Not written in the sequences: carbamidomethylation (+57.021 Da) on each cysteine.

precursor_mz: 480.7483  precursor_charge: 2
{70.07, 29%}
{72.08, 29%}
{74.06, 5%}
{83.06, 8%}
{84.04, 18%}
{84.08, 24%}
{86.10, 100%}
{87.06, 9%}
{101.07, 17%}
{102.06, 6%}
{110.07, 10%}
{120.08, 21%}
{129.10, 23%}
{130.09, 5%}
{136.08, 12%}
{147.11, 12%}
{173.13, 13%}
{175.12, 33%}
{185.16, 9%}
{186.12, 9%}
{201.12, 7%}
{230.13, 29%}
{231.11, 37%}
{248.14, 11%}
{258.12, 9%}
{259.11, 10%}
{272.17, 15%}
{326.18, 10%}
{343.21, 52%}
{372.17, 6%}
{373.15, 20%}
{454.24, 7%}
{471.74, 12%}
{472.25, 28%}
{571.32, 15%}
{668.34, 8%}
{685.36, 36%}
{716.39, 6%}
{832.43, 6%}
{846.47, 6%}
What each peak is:
mz,ion
175.12,y(1) +R
343.21,y(3) +PA
472.25,y(4) +E
571.32,y(5) +V
685.36,y(6) +N
832.43,y(7) +F
326.18,y(3)-NH3
454.24,y(4)-H2O
668.34,y(6)-NH3
258.12,b(2)-H2O
259.11,b(2)-NH3
372.17,b(3)-H2O
373.15,b(3)-NH3
101.07,a(1)
248.14,a(2)
471.74,prec-H2O++
70.07,imm P
72.08,imm V
84.04,imm E-H2O
87.06,imm N
102.06,imm E
120.08,imm F
First choice: QFNVEPAR
Estimated confidence: 0.99
Modifications: none | Formula: C42H65N13O13 | Theoretical neutral mass: 959.4825 Da | Share of listed intensity explained: 54% | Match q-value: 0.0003 | Measured neutral mass: 959.482 Da

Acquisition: The protein sample was treated with trypsin for digestion. Note that the data were acquired on Q Exactive with HCD fragmentation.